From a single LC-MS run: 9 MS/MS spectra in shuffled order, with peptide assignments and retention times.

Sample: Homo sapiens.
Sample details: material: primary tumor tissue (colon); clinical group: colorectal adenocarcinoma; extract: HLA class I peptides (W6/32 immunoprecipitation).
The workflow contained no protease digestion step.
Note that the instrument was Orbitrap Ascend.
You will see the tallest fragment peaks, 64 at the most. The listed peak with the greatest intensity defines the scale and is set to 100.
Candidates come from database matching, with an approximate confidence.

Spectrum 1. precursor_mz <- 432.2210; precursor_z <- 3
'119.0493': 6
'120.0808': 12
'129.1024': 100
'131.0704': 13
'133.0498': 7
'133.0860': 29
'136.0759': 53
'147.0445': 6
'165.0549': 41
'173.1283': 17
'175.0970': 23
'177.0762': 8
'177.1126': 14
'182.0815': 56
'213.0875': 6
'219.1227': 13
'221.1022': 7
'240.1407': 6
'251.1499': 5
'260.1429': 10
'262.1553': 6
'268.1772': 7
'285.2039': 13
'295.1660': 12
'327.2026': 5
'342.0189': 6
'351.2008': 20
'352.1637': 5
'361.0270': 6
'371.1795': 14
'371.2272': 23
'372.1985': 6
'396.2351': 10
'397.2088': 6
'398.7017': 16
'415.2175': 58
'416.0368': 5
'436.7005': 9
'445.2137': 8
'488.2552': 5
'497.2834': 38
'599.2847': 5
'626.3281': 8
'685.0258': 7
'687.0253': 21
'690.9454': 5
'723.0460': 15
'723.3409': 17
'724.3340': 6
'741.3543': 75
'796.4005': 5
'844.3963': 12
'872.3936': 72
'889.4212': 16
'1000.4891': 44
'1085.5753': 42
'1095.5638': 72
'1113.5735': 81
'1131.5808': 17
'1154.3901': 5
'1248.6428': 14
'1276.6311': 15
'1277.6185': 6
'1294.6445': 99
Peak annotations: 182.0815 (y1 +Y) | 295.1660 (y2 +L) | 285.2039 (b2 +RK) | 497.2834 (b4 +PD) | 626.3281 (b5 +E) | 741.3543 (b6 +D) | 371.1795 (b6++) | 872.3936 (b7 +M) | 436.7005 (b7++) | 1000.4891 (b8 +K) | 1113.5735 (b9 +L) | 268.1772 (b2-NH3) | 240.1407 (b4-H2O++) | 723.3409 (b6-H2O) | 724.3340 (b6-NH3) | 1095.5638 (b9-H2O) | 844.3963 (a7) | 1085.5753 (a9) | 1294.6445 (precursor) | 213.0875 (internal PD) | 260.1429 (internal MK) | 488.2552 (internal DMKL) | 136.0759 (imm Y)
Possible peptides:
- RKPDEDMKLY, 98%
Eluted at 41.0 min

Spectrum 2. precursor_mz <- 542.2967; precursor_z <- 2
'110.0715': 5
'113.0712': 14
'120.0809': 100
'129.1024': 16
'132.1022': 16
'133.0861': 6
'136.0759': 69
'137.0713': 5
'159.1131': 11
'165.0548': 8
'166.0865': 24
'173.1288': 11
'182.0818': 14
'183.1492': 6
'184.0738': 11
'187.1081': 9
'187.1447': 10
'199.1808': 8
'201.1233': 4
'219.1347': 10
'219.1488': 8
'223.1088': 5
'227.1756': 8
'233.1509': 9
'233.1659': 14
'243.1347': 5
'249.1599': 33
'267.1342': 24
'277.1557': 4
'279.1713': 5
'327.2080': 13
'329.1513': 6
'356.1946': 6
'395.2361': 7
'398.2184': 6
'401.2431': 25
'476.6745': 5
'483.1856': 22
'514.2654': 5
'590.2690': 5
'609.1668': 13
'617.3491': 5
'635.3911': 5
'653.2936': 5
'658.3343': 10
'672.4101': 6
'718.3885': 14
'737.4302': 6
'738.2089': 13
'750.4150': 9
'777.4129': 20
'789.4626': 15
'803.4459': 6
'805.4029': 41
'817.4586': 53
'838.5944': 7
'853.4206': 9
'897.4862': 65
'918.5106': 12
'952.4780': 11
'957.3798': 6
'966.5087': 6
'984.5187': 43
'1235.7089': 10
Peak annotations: 166.0865 (y1 +F) | 267.1342 (y2 +T) | 635.3911 (y5 +RLV) | 750.4150 (y6 +D) | 897.4862 (y7 +F) | 984.5187 (y8 +S) | 187.1081 (b2 +VS) | 718.3885 (b6) | 817.4586 (b7 +V) | 918.5106 (b8 +T) | 966.5087 (y8-H2O) | 159.1131 (a2) | 789.4626 (a7) | 120.0809 (imm F)
Possible peptides:
- VSFDRLVTF, 99%
Eluted at 102.0 min

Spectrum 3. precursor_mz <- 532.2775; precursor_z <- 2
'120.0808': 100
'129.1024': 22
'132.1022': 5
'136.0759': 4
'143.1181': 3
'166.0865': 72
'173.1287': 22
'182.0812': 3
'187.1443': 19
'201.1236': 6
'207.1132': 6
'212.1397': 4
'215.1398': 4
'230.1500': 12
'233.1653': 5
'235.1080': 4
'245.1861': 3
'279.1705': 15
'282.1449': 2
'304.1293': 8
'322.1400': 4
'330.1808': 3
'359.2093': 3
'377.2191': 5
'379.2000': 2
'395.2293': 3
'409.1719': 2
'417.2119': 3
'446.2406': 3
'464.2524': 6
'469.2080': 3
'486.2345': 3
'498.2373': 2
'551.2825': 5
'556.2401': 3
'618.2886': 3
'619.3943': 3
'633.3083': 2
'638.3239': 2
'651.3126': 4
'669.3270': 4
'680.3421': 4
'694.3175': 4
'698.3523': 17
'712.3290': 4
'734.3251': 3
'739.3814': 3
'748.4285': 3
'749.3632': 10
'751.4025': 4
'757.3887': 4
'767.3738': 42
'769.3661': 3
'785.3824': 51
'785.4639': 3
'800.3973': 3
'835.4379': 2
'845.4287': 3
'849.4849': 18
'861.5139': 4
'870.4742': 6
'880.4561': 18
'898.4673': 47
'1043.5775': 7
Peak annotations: 166.0865 (y1 +F) | 279.1705 (y2 +L) | 230.1500 (b2 +TK) | 377.2191 (b3 +F) | 464.2524 (b4 +S) | 551.2825 (b5 +S) | 698.3523 (b6 +F) | 785.3824 (b7 +S) | 898.4673 (b8 +L) | 669.3270 (y6-H2O) | 212.1397 (b2-H2O) | 359.2093 (b3-H2O) | 446.2406 (b4-H2O) | 680.3421 (b6-H2O) | 767.3738 (b7-H2O) | 880.4561 (b8-H2O) | 757.3887 (a7) | 870.4742 (a8) | 173.1287 (internal SL-CO) | 201.1236 (internal SL) | 207.1132 (internal FS-CO) | 235.1080 (internal FS) | 304.1293 (internal FSS-H2O) | 322.1400 (internal FSS) | 409.1719 (internal SSFS) | 469.2080 (internal FSSF) | 120.0808 (imm F)
Possible peptides:
- TKFSSFSLF, 99%
Eluted at 105.5 min

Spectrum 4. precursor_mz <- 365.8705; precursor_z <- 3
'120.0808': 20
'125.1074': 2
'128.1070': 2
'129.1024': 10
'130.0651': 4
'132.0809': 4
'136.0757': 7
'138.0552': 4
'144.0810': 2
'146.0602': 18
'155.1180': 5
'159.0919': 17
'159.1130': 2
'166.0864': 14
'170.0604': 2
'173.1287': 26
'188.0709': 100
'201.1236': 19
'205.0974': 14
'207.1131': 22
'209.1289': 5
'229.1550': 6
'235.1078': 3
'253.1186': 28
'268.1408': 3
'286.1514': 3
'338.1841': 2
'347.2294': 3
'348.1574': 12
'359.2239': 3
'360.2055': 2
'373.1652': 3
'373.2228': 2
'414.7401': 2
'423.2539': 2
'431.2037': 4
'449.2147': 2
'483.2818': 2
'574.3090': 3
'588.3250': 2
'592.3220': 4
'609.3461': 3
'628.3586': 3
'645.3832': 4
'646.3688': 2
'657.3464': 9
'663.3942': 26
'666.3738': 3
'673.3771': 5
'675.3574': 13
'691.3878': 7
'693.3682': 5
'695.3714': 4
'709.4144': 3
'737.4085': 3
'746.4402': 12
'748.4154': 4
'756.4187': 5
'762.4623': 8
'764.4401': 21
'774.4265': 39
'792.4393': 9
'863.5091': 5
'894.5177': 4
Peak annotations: 205.0974 (y1 +W) | 592.3220 (b5) | 691.3878 (b6 +V) | 792.4393 (b7 +T) | 574.3090 (b5-H2O) | 673.3771 (b6-H2O) | 774.4265 (b7-H2O) | 663.3942 (a6) | 764.4401 (a7) | 136.0757 (imm Y) | 159.0919 (imm W)
Possible peptides:
- RKYGSVTVW, 99%
Eluted at 58.8 min

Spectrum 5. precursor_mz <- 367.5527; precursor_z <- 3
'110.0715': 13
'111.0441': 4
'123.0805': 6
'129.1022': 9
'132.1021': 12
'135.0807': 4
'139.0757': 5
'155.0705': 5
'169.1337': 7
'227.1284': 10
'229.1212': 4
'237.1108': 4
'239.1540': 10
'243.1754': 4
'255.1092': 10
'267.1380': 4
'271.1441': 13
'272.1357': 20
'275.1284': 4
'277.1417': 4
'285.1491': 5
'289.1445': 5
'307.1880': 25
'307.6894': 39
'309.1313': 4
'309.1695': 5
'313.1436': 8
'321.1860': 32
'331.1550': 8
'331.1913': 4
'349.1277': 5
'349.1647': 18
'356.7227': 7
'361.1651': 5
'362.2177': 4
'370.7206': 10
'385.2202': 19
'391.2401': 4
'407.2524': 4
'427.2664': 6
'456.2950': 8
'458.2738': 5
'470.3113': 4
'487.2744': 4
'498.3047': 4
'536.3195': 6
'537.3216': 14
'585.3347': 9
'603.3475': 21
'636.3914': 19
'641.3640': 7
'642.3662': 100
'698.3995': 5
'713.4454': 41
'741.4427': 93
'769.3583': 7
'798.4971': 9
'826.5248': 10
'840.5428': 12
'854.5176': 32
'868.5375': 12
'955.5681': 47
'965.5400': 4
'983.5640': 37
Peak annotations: 603.3475 (y5) | 272.1357 (b2 +DR) | 385.2202 (b3 +L) | 498.3047 (b4 +L) | 585.3347 (b5 +S) | 741.4427 (b6 +R) | 854.5176 (b7 +L) | 983.5640 (b8 +E) | 229.1212 (y2-H2O) | 255.1092 (b2-NH3) | 362.2177 (b6-H2O++) | 470.3113 (a4) | 713.4454 (a6) | 826.5248 (a7) | 955.5681 (a8)
Possible peptides:
- DRLLSRLEV, 99%
Eluted at 75.2 min

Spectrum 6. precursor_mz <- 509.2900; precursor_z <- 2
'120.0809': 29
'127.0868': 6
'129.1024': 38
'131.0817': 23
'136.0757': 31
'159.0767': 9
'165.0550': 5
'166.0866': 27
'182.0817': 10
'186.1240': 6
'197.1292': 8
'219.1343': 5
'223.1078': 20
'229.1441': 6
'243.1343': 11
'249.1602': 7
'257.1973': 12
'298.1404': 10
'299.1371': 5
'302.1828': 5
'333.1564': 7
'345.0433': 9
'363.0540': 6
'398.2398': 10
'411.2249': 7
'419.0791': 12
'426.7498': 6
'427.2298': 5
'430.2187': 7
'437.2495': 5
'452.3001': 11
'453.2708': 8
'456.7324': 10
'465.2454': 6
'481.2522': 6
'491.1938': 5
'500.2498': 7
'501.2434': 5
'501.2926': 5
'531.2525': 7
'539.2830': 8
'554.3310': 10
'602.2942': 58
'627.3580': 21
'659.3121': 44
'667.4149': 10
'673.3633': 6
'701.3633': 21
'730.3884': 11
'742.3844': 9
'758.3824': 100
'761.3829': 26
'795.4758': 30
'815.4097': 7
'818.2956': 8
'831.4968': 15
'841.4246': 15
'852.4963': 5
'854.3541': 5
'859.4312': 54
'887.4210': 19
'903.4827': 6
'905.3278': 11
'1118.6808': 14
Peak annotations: 166.0866 (y1 +F) | 223.1078 (y2 +G) | 761.3829 (y7) | 257.1973 (b2 +KK) | 554.3310 (b5 +PAE) | 667.4149 (b6 +L) | 795.4758 (b7 +Q) | 398.2398 (b7++) | 852.4963 (b8 +G) | 426.7498 (b8++) | 333.1564 (y3-H2O) | 120.0809 (imm F)
Possible peptides:
- KKPAELQGF, 99%
Probable co-eluting peptide: SATGVTRYY (2+), giving 159.0767 (b2) | 182.0817 (y1) | 501.2434 (y3) | 602.2942 (y4) | 673.3633 (b7) | 701.3633 (y5) | 758.3824 (y6) | 859.4312 (y7)
Eluted at 44.1 min

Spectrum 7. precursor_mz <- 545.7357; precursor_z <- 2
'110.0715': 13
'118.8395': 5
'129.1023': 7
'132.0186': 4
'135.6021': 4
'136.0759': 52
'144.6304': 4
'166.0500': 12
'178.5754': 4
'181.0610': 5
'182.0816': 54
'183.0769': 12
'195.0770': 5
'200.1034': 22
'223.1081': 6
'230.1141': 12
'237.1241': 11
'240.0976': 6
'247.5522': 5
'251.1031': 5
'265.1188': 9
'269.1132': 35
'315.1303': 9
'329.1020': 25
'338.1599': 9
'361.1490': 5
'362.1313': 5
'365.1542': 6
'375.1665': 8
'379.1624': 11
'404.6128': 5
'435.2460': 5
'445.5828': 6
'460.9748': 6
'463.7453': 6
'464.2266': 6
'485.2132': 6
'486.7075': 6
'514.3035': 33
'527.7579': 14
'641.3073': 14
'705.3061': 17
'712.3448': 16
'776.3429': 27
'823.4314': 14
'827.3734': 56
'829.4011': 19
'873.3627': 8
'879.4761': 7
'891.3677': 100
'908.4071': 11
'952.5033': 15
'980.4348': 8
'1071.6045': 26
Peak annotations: 182.0816 (y1 +Y) | 705.3061 (y5) | 776.3429 (y6 +A) | 891.3677 (y7 +D) | 200.1034 (b2 +AQ) | 315.1303 (b3 +D) | 265.1188 (y2-CH4SO) | 641.3073 (y5-CH4SO) | 712.3448 (y6-CH4SO) | 827.3734 (y7-CH4SO) | 873.3627 (y7-H2O) | 183.0769 (b2-NH3) | 136.0759 (imm Y)
Possible peptides:
- AQDAGYRM(ox)Y, 99%
Eluted at 30.3 min

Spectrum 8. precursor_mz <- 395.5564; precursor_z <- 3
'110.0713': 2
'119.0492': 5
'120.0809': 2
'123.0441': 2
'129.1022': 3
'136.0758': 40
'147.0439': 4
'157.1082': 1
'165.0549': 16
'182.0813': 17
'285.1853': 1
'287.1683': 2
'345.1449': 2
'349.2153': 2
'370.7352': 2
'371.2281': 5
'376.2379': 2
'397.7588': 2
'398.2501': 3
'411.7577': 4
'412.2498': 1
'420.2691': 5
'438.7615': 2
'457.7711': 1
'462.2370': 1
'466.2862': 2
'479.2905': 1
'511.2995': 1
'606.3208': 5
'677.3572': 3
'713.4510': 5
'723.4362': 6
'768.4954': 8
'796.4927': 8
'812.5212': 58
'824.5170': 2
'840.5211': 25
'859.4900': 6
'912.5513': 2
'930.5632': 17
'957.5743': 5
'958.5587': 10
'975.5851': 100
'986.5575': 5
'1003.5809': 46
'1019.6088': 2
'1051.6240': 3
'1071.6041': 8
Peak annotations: 182.0813 (y1 +Y) | 345.1449 (y2 +Y) | 285.1853 (b4++) | 371.2281 (b6++ +AT) | 840.5211 (b7 +V) | 1003.5809 (b8 +Y) | 723.4362 (b6-H2O) | 411.7577 (b7-H2O++) | 412.2498 (b7-NH3++) | 986.5575 (b8-NH3) | 812.5212 (a7) | 975.5851 (a8) | 136.0758 (imm Y)
Possible peptides:
- RQRKATVYY, 99%
Eluted at 24.1 min

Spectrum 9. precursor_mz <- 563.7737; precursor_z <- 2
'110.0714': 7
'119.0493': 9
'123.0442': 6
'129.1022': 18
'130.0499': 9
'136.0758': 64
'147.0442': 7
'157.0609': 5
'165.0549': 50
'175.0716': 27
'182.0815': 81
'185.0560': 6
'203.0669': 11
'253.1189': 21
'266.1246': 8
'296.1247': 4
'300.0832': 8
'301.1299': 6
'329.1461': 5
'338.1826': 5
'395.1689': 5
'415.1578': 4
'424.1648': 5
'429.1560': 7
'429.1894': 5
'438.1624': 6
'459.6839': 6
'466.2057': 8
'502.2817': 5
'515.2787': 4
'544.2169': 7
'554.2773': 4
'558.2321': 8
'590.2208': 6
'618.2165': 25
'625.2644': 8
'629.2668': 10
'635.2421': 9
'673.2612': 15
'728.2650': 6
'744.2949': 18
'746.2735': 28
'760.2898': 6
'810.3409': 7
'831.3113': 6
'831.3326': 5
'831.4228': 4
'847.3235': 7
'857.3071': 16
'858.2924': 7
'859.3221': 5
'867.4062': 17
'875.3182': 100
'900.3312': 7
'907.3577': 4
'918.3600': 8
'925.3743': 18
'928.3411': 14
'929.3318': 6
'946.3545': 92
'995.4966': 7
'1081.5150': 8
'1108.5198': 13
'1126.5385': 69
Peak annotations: 182.0815 (y1 +Y) | 296.1247 (y2 +N) | 625.2644 (y5 +PMT) | 867.4062 (y7 +KN) | 995.4966 (y8 +K) | 502.2817 (b4) | 831.4228 (b7 +PMT) | 1126.5385 (precursor) | 136.0758 (imm Y)
Possible peptides:
- MKKNPMTNY, 99%
Probable co-eluting peptide: DSDYHQEAY (2+), giving 203.0669 (b2) | 253.1189 (y2) | 618.2165 (b5) | 746.2735 (b6) | 810.3409 (y6) | 875.3182 (b7) | 925.3743 (y7) | 946.3545 (b8)
Eluted at 31.0 min